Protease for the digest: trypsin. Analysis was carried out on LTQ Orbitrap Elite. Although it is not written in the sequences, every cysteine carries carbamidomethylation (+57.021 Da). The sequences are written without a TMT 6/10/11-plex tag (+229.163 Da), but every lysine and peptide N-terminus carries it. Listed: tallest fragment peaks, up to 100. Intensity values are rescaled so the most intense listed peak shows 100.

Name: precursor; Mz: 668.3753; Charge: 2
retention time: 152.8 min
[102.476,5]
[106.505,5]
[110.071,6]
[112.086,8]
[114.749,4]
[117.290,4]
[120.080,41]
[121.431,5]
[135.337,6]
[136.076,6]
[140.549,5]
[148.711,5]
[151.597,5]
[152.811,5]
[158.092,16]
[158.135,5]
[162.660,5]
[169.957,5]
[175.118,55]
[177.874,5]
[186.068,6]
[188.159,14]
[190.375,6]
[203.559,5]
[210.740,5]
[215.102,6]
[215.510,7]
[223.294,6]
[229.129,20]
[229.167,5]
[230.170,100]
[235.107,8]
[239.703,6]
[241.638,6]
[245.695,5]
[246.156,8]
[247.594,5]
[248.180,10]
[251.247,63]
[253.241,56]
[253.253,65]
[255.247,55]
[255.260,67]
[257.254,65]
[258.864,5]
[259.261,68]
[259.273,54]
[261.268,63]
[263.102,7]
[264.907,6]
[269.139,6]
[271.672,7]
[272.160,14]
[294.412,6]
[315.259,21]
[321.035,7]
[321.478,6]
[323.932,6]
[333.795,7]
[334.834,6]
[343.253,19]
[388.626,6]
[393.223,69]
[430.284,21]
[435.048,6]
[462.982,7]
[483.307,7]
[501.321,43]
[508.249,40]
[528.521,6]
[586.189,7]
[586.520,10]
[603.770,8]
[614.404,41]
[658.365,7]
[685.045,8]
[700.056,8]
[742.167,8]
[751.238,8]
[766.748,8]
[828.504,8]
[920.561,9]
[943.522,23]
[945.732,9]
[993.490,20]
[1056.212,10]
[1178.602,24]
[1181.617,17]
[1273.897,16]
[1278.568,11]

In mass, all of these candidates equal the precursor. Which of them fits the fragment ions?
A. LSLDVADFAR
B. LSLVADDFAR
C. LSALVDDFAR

C; LSALVDDFAR.

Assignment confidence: almost certain
Peak identities:
112.09	imm R-NH3
120.08	imm F
158.09	y1-NH3+
175.12	y1+
229.13	y2-NH3+
230.17	intact tag
246.16	y2+
272.16	SAL internal
315.26	a1+
343.25	b1+
393.22	y3+
430.28	b2+
483.31	b3-H2O+
501.32	b3+
508.25	y4+
614.40	b4+
828.50	b6+
943.52	b7+
993.49	y9+